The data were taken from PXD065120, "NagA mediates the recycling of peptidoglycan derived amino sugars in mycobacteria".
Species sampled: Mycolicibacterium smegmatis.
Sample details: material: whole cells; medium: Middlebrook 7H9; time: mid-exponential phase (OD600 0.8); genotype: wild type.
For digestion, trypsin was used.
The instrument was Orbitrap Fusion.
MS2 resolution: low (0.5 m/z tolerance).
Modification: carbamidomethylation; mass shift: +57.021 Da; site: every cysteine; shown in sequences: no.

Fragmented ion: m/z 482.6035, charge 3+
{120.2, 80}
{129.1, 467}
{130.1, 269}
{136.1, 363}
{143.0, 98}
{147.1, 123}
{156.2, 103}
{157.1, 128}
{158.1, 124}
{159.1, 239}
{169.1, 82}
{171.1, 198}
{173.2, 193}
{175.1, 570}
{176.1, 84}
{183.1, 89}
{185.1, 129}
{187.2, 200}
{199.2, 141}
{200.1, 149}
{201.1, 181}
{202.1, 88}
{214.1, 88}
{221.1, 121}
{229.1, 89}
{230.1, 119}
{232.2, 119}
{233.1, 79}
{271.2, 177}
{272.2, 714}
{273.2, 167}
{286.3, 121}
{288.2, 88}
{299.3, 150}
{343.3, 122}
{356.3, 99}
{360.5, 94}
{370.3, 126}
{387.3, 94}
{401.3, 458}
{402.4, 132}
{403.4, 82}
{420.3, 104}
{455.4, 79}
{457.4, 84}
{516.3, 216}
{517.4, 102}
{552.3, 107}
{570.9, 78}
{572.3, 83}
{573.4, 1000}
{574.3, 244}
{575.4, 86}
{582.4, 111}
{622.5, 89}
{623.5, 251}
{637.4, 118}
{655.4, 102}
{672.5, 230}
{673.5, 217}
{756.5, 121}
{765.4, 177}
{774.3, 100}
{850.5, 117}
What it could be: {"AKVSADTTVGDLLR": "99%"}
Mods: none
Chemical formula: C61H108N18O22
Calculated monoisotopic mass: 1444.7886 Da
Error: +0.1 ppm
Bonds covered: 11 of 13
Taxon: Mycolicibacterium smegmatis
Residues the ladder does not order: A1-K2, S4-A5
Peak labels: y1-H2O (157.1), y1 (175.1), b2-NH3 (183.1), b2 (200.1), b5++ (229.1), a3 or y2-NH3 (271.2), y2 (288.2), b3 (299.3), y7++ (387.3), y3 (401.3), y3 M+1 (402.4), y4 (516.3), b12-H2O++ (570.9), b6 (572.3), y5 (573.4), y6 (672.5), b8 (774.3)